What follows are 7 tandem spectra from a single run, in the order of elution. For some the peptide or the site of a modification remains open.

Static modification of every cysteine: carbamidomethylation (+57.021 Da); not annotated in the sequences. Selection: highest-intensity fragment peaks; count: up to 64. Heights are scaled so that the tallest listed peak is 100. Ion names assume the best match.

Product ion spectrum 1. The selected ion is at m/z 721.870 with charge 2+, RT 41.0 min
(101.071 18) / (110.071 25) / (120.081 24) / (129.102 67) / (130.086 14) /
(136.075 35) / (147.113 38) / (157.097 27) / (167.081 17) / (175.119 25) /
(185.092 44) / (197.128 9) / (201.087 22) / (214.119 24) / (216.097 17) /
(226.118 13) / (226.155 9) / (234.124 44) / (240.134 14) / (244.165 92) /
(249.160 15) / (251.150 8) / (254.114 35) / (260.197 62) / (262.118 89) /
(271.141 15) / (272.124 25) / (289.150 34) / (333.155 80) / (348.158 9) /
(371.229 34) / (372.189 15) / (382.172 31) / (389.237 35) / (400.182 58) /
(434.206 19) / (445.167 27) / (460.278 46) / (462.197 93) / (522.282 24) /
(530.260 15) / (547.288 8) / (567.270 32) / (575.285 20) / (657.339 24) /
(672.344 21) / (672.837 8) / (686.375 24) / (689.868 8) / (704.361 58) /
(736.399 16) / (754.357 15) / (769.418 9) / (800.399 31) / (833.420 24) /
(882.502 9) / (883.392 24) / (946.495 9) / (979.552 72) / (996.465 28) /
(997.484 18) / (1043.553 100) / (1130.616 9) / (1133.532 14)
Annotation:
110.071	immonium H
175.119	y1+
197.128	b2+
567.270	y9++
672.344	y11++
754.357	y6+
883.392	y7+
996.465	y8+
1133.532	y9+
First choice: VPLHLESPHEER
Chance of being right: 90%
Next best: -
Probably co-isolated: PSSQPIM[Oxidation]SQNLPK (2+), giving y1+ 147.113, b2+ 185.092, y2+ 244.165, b3+ 272.124, b4+ 400.182, y7+ 833.420, y9+ 1043.553

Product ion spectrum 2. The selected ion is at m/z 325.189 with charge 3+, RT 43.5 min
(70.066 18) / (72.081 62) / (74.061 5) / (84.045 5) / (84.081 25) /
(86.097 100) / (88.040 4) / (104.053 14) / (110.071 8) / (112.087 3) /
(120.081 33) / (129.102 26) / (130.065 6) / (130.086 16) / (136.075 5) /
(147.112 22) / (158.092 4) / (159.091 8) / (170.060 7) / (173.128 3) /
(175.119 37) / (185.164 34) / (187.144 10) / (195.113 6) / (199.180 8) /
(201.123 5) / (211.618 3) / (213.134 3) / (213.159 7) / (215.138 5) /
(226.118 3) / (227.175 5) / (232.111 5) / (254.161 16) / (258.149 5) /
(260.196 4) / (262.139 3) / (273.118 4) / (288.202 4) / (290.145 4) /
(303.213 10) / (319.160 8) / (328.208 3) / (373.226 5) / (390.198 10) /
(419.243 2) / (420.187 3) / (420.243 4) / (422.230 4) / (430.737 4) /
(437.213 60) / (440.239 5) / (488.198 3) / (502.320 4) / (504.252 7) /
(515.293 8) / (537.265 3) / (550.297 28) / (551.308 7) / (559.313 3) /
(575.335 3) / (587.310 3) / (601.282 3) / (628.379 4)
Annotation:
74.061	y1++
84.045	immonium E-H2O
84.081	immonium K-NH3
86.097	immonium L/I
88.040	immonium D
129.102	y1-H2O+
130.086	y1-NH3+
147.112	y1+
187.144	y3++
201.123	a2+
260.196	y2+
373.226	y6++
422.230	y7-NH3++
430.737	y7++
488.198	int(DKDE)
502.320	y4+
601.282	b5+
First choice: LDKDEIIK
Chance of being right: 60%
Next best: LDDKELLK, 10%; something unlisted, 30%
The fragments do not clearly separate these candidates.
Probably co-isolated: RPWFAGDK (3+), giving b2+ 254.161, y2+ 262.139, y3+ 319.160, y4+ 390.198, b3+ 440.239, y5+ 537.265, b4+ 587.310

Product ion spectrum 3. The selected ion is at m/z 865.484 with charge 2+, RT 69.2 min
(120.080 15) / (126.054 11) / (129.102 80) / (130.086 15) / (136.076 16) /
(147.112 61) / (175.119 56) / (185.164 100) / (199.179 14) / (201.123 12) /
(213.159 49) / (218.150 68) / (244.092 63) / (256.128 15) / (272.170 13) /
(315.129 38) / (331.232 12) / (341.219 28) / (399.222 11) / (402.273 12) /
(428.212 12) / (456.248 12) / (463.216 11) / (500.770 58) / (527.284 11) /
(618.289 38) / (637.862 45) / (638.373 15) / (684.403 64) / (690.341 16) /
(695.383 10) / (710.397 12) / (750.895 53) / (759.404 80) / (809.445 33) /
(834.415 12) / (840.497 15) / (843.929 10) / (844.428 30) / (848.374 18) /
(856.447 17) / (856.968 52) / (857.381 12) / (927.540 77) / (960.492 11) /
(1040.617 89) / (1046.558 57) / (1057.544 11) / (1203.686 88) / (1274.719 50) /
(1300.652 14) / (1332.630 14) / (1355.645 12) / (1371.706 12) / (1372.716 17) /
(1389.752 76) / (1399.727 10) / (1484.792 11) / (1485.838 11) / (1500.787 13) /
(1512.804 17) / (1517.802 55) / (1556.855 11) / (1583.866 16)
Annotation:
129.102	y1-H2O+
130.086	y1-NH3+
136.076	immonium Y
147.112	y1+
185.164	a2+
201.123	y2-NH3+
213.159	b2+
218.150	y2+
244.092	int(QD)
315.129	int(QDA)
331.232	y3+
341.219	b3+
402.273	y4+
456.248	b4+
463.216	int(DAYL)
527.284	b5+
637.862	y12++
684.403	y7+
690.341	b6+
695.383	y13++
750.895	y14-NH3++
759.404	y14++
840.497	y8+
856.968	prec-NH3++
927.540	y9+
1040.617	y10+
1046.558	b9+
1203.686	y11+
1274.719	y12+
1372.716	y13-NH3+
1389.752	y13+
1399.727	b13+
1500.787	y14-NH3+
1512.804	b14+
1517.802	y14+
1583.866	b15+
First choice: LVQDAYLSRPGQALAK
Chance of being right: 99%
Next best: -

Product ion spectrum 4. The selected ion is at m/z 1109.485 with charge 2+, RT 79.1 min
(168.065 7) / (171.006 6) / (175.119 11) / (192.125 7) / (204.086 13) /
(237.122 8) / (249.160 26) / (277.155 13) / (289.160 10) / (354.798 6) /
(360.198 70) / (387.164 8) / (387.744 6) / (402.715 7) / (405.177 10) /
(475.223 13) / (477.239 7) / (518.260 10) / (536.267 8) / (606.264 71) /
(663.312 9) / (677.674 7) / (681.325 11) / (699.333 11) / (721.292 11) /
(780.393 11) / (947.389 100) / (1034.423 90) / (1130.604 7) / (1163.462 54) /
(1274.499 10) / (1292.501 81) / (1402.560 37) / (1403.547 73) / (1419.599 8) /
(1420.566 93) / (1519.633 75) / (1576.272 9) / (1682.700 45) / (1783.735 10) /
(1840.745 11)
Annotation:
175.119	y1+
249.160	a2+
277.155	b2+
289.160	y3+
360.198	y4+
475.223	y5+
518.260	b5-H2O+
536.267	b5+
606.264	y6+
681.325	b6-H2O+
699.333	b6+
721.292	y7+
780.393	b7-H2O+
947.389	y9+
1034.423	y10+
1163.462	y11+
1274.499	y12-H2O+
1292.501	y12+
1402.560	y13-H2O+
1403.547	y13-NH3+
1420.566	y13+
1519.633	y14+
1682.700	y15+
1783.735	y16+
1840.745	y17+
First choice: YLTGTYVQEESPEDMDAGGR
Chance of being right: 99%
Next best: -

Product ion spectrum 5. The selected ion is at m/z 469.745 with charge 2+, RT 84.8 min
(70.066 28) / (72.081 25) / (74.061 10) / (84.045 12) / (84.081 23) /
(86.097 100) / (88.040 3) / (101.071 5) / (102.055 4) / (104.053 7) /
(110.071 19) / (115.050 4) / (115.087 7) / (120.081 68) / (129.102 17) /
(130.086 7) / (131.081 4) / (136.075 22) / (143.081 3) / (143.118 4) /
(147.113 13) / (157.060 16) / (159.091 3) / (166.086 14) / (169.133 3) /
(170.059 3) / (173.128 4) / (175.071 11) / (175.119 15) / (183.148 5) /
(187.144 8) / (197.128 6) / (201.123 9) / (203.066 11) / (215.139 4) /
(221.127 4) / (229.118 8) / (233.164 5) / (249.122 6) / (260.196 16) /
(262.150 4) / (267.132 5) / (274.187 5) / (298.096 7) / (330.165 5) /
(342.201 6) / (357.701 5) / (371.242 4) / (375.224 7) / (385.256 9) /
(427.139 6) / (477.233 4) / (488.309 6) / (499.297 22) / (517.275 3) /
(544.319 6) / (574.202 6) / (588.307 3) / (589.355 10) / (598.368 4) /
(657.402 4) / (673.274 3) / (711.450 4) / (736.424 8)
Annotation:
74.061	immonium T
84.081	immonium K-NH3
86.097	immonium L/I
88.040	immonium D
120.081	immonium F
129.102	y1-H2O+
130.086	y1-NH3+
147.113	y1+
175.071	a2+
203.066	b2+
260.196	y2+
330.165	int(TID)
342.201	int(IDL)
375.224	y3+
477.233	int(DFTI)
488.309	y4+
589.355	y5+
736.424	y6+
First choice: SDFTIDLK
Chance of being right: 99%
Next best: -

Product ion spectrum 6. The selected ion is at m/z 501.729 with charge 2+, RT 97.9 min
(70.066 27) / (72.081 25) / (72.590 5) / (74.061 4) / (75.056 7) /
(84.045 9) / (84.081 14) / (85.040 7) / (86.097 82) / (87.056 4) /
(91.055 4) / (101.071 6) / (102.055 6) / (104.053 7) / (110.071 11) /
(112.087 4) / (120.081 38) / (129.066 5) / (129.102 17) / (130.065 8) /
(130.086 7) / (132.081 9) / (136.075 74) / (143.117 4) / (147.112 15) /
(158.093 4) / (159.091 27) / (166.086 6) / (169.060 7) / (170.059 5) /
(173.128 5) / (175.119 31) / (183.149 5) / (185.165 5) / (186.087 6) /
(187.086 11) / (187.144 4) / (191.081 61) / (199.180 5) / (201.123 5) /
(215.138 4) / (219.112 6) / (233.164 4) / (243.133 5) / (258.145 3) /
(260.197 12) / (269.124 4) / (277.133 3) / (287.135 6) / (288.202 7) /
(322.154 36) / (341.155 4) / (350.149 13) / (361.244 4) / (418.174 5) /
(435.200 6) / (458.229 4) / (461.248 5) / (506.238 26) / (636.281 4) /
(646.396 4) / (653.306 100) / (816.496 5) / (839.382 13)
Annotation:
84.045	immonium E-H2O
102.055	immonium E
104.053	immonium M
112.087	immonium R-NH3
120.081	immonium F
136.075	immonium Y
158.093	y1-NH3+
159.091	immonium W
175.119	y1+
219.112	int(FA)
287.135	y2-NH3+
322.154	a2+
350.149	b2+
418.174	y3-NH3+
435.200	y3+
506.238	y4+
636.281	y5-NH3+
653.306	y5+
839.382	y6+
First choice: YWFAMER
Chance of being right: 99%
Next best: -

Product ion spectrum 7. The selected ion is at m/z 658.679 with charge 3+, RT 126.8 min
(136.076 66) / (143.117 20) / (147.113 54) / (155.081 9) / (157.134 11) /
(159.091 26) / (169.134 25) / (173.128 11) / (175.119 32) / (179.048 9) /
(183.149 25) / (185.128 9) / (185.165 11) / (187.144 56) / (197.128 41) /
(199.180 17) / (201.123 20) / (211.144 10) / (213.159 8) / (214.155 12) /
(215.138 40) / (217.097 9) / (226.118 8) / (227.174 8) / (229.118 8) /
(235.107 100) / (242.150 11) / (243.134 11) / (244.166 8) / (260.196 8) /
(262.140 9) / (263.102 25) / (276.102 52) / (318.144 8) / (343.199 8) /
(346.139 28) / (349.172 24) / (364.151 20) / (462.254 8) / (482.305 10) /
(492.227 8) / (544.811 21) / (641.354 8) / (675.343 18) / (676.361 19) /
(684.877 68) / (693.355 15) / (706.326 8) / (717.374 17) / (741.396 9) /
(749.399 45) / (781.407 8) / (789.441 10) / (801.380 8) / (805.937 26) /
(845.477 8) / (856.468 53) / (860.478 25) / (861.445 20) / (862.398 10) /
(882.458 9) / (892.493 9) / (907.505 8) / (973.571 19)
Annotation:
147.113	y1+
235.107	a2+
262.140	y2+
263.102	b2+
346.139	b3-H2O+
349.172	y3+
364.151	b3+
462.254	y4+
676.361	y13-NH3++
684.877	y13++
717.374	y7+
749.399	y14++
805.937	y15++
856.468	y16++
First choice: DFTLEPLRGDLPSALSDK
Chance of being right: 99%
Next best: -

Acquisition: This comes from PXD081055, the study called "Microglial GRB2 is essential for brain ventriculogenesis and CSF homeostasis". The sample was taken from Mus musculus. Sample details: material: whole brain; genotype: microglia-specific Grb2 knockout (Cx3cr1-Cre Grb2 fl/fl); health: hydrocephalus. For digestion, trypsin was used. Instrument: Q Exactive Plus; fragmentation: HCD.